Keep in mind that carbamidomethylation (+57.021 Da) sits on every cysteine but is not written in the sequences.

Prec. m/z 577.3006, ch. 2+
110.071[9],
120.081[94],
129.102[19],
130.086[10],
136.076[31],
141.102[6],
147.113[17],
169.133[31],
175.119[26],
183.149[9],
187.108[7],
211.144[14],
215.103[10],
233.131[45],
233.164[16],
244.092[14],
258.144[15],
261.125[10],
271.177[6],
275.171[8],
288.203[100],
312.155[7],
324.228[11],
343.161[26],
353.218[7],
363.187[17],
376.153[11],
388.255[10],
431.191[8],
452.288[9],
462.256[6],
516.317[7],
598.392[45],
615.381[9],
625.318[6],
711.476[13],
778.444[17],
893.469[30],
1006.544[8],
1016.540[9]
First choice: M[Oxidation]IDYVIDIR [probable] or M[Oxidation]IDYVLDIR [outside chance]
Modified residues: oxidation on M1
Formula: C51H84N12O16S
Mass error: +1.5 ppm
Cleavages seen: 7 of 8
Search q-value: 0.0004
Neutral mass: 1152.587 Da
Residues the ladder does not order: I6-D7
Explained peaks (best match):
110.071[9] = none,
120.081[94] = none,
129.102[19] = none,
130.086[10] = none,
136.076[31] = Imm-Y,
141.102[6] = none,
147.113[17] = none,
169.133[31] = none,
175.119[26] = y1,
183.149[9] = none,
187.108[7] = none,
211.144[14] = none,
215.103[10] = none,
233.131[45] = a2,
233.164[16] = none,
244.092[14] = none,
258.144[15] = none,
261.125[10] = b2,
271.177[6] = y2-NH3,
275.171[8] = none,
288.203[100] = y2,
312.155[7] = b3-CH4SO,
324.228[11] = none,
343.161[26] = none,
353.218[7] = none,
363.187[17] = none,
376.153[11] = b3,
388.255[10] = none,
431.191[8] = none,
452.288[9] = none,
462.256[6] = none,
516.317[7] = y4,
598.392[45] = none,
615.381[9] = y5,
625.318[6] = none,
711.476[13] = none,
778.444[17] = y6,
893.469[30] = y7,
1006.544[8] = y8,
1016.540[9] = none

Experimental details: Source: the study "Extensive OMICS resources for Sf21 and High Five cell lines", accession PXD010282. Organisms in this study: Spodoptera frugiperda and Trichoplusia ni. Experimental condition: strain: Sf21; material: cells; extract: tryptic peptides, high pH reversed-phase prefractionated; method: MaxQuant Andromeda peak list, HCD FTMS. The protease used was trypsin. The peak lists were processed by MaxQuant, which moves fragments of known charge to their 1+ m/z.